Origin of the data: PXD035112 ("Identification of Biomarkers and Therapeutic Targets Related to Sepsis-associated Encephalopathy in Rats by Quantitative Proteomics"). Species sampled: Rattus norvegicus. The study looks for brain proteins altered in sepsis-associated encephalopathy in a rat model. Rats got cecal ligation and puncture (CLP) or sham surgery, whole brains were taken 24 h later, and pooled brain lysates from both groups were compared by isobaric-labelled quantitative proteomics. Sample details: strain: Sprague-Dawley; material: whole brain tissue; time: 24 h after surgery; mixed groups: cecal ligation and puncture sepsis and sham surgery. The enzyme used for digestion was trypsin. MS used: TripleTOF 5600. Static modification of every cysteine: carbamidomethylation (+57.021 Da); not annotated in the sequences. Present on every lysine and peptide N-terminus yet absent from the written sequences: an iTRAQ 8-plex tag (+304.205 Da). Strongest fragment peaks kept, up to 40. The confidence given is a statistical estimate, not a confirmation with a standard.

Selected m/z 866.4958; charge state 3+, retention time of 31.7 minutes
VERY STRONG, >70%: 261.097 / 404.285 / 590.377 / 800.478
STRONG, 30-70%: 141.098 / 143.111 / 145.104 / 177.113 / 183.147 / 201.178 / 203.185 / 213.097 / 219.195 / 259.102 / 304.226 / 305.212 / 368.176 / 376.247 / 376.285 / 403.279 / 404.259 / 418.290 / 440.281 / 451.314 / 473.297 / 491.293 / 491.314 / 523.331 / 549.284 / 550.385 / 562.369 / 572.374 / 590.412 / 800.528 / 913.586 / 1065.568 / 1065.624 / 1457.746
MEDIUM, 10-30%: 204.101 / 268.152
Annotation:
- y1+, 451.31
- y2+, 550.39
- b1+, 404.29
- b2+, 491.31
- b3+, 590.38
- b5+, 800.53
- b2-H2O+, 473.30
- b3-H2O+, 572.37
- a1+, 376.29
- cleaved tag, 305.21
Proposed sequence: VSVLPFYEPHCIVTTVK [90%]
Molecular formula: C107[13C]14H193N27[15N]2O31S | Calculated mass: 2596.4548 Da | Backbone bonds with an ion: 6 of 16 | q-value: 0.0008 | Precursor neutral mass: 2596.466 Da